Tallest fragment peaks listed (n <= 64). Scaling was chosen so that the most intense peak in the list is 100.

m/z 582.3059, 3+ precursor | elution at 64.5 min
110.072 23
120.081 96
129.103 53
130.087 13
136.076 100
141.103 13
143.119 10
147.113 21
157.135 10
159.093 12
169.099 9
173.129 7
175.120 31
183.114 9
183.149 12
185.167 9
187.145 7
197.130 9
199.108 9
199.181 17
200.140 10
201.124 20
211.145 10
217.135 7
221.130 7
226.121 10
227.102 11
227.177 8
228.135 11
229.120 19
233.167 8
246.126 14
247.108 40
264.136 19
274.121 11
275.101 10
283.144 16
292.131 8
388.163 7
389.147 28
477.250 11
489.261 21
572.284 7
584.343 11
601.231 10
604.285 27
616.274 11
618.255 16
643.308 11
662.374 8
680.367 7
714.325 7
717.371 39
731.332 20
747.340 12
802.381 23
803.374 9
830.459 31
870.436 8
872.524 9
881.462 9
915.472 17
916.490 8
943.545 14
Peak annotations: 159.093 = imm W; 175.120 = y1; 226.121 = b2-H2O; 227.102 = b2-NH3; 489.261 = y3; 601.231 = b5-NH3; 604.285 = y4; 618.255 = b5; 714.325 = b6-NH3; 717.371 = y5; 731.332 = b6; 802.381 = b7; 830.459 = y6; 915.472 = b8; 943.545 = y7
What it could be:
  KDMENLAILLDQWR: 99%
Molecular formula: C77H125N21O23S
Precursor error: -1.1 ppm
Explained intensity: 26%
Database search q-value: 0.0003
Observed mass: 1743.896 Da

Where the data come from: Protease: trypsin. Fragmentation was done with HCD.